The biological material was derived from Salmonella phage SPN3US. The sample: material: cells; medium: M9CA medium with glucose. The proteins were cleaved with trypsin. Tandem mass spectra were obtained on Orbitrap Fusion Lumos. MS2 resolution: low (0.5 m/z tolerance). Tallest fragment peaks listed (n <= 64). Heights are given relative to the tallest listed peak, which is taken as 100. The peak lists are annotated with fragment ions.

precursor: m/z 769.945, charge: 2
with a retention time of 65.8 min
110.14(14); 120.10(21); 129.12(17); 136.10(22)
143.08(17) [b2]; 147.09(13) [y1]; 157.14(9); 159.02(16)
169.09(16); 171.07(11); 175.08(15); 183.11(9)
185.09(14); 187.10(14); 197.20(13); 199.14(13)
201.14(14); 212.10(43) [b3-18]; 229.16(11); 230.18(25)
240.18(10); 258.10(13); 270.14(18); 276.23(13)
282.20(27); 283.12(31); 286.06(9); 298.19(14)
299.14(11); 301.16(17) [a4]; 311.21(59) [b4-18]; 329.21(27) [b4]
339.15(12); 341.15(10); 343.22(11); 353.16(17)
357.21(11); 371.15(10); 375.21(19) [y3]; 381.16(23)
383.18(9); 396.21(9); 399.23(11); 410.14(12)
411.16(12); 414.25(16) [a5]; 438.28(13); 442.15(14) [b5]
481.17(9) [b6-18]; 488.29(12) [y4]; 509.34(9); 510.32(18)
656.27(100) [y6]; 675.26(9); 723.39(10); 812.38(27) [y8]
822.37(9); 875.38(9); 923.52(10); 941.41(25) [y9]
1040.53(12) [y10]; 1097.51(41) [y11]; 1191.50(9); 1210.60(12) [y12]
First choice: AASVIGVEGVPALVEK [0.99]
Intensity explained: 42%; Bond coverage: 10 of 15; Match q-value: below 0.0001; Neutral mass: 1537.875 Da